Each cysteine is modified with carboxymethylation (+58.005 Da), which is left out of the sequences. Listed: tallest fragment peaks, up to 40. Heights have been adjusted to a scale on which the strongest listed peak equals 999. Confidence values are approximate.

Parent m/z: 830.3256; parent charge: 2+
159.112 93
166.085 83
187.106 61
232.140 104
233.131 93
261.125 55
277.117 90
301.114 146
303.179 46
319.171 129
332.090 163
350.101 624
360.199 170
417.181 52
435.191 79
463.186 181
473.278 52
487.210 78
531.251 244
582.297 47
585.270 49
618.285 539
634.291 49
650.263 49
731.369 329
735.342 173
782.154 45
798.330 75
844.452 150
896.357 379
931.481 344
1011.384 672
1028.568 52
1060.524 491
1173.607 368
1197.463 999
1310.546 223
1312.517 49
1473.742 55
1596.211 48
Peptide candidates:
  DSM[+15.9949]IWDCTCIGAGR, probability 99%
Modifications: oxidation on M3; Elemental formula: C66H102N18O26S3; Calculated mass: 1658.6375 Da; Error: -0.5 ppm; Matched intensity: 54%; Bond coverage: 10 of 13; Source protein: Fibronectin (FN1, P02751); Location: 117-130; Precursor neutral mass: 1658.637 Da
Labelled peaks:
159.112 93 <?>
166.085 83 <?>
187.106 61 <?>
232.140 104 <y_2>
233.131 93 <internal-M[+15.9949]I-CO>
261.125 55 <internal-M[+15.9949]I>
277.117 90 <?>
301.114 146 <?>
303.179 46 <y_3>
319.171 129 <?>
332.090 163 <b_3-H2O>
350.101 624 <b_3>
360.199 170 <y_4>
417.181 52 <?>
435.191 79 <a_4>
463.186 181 <b_4>
473.278 52 <y_5>
487.210 78 <?>
531.251 244 <?>
582.297 47 <?>
585.270 49 <?>
618.285 539 <?>
634.291 49 <y_6>
650.263 49 <?>
731.369 329 <?>
735.342 173 <y_7>
782.154 45 <?>
798.330 75 <parent-CH4SO²⁺>
844.452 150 <?>
896.357 379 <y_8>
931.481 344 <?>
1011.384 672 <y_9>
1028.568 52 <?>
1060.524 491 <?>
1173.607 368 <?>
1197.463 999 <y_10>
1310.546 223 <y_11>
1312.517 49 <?>
1473.742 55 <?>
1596.211 48 <?>

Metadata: Species: Homo sapiens. Conditions of this sample: strain: adipose-derived mesenchymal stromal cells; material: conditioned medium; treatment: none (resting); extract: proteins retained on 3 kDa filter. For digestion, trypsin was used. The instrument in this experiment was Orbitrap Fusion.